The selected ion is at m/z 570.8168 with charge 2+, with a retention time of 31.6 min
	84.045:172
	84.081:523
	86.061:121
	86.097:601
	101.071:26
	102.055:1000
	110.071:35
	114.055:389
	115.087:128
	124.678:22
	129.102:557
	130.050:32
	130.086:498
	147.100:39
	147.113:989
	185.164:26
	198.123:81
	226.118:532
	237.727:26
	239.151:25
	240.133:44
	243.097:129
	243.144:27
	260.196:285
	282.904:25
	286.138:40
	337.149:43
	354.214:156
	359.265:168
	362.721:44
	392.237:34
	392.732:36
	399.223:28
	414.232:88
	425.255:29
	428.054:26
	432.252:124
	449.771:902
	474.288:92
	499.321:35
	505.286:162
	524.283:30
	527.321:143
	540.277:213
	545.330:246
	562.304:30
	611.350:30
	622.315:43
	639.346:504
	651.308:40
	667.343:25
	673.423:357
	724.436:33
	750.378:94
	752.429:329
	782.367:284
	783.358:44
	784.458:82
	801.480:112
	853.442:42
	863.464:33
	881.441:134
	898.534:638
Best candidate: (ac)-AEPQKADVIK
Assignment confidence: almost certain
Modified residues: acetylation on the N-terminus
Theoretical neutral mass: 1139.6186 Da
Mass error: +0.4 ppm
Bonds covered: 9 of 9
From protein: Uncharacterized protein (DPMN_060103, A0A9D4HFJ8)
Location: 2-11
Protein's organism: Dreissena polymorpha
Assignments: y1 (147.113); y2 (260.196); y3 (359.265); y4 (474.288); y5 (545.330); y6 (673.423); y7 (801.480); y8 (898.534); y8²⁺ (449.771); b1 (114.055); b2 (243.097); b6 (667.343); b7 (782.367); b8 (881.441); y1-H2O (129.102); y1-NH3 (130.086); y5-H2O (527.321); y7-NH3 (784.458); y7-H2O²⁺ (392.237); y7-NH3²⁺ (392.732); y9-H2O²⁺ (505.286); a1 (86.061); a6 (639.346); a8 (853.442); precursor-NH3²⁺ (562.304); int. PQ-CO (198.123); int. PQ (226.118); int. ADV (286.138); int. PQK (354.214); int. ADVI (399.223); int. KADV (414.232); int. PQKAD (540.277); immonium E-H2O (84.045); immonium K-NH3 (84.081); immonium L/I (86.097); immonium Q (101.071); immonium E (102.055)

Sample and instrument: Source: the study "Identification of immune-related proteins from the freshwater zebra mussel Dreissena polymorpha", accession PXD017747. Species sampled: Dreissena polymorpha. The digest was prepared with trypsin. Instrument: Q Exactive HF.